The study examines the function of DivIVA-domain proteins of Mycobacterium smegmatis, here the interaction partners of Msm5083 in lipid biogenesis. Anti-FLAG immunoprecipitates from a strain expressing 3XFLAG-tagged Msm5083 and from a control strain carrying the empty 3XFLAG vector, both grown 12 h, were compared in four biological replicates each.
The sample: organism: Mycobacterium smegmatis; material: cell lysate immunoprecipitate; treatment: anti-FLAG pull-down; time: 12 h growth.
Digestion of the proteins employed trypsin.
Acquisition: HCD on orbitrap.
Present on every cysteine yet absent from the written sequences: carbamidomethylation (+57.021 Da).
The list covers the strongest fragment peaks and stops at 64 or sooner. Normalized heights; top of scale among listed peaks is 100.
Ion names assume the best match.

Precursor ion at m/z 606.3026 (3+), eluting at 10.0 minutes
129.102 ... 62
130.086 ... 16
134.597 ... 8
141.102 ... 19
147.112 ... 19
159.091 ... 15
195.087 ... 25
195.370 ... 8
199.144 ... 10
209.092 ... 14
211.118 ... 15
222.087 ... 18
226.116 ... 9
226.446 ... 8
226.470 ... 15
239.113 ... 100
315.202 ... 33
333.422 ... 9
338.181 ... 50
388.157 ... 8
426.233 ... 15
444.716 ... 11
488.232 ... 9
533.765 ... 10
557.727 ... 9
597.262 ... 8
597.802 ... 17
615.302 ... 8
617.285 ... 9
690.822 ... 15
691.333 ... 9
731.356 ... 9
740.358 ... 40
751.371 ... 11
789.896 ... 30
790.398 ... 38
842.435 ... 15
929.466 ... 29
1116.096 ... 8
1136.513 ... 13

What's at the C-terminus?
K (lysine).

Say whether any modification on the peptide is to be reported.
Nope.

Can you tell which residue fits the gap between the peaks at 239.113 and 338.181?
Delta = 99.068; match: valine (V) (residue mass 99.068).

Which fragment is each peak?
147.112 (y1) | 315.202 (y3) | 615.302 (y6) | 842.435 (y8) | 929.466 (y9) | 533.765 (y10^2) | 597.802 (y12^2) | 690.822 (y14^2) | 740.358 (y15^2) | 789.896 (y16^2) | 239.113 (b2) | 338.181 (b3) | 751.371 (b8) | 444.716 (b9^2) | 488.232 (b10^2) | 129.102 (y1-H2O) | 130.086 (y1-NH3) | 426.233 (y4-NH3) | 731.356 (y15-H2O^2) | 211.118 (a2) | 195.087 (int(GH)) | 199.144 (int(VV)) | 226.116 (int(QP)) | 790.398 (y16^2 iso1)

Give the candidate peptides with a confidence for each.
THVVADAGHSVQGDQPAK
Probability: 0.99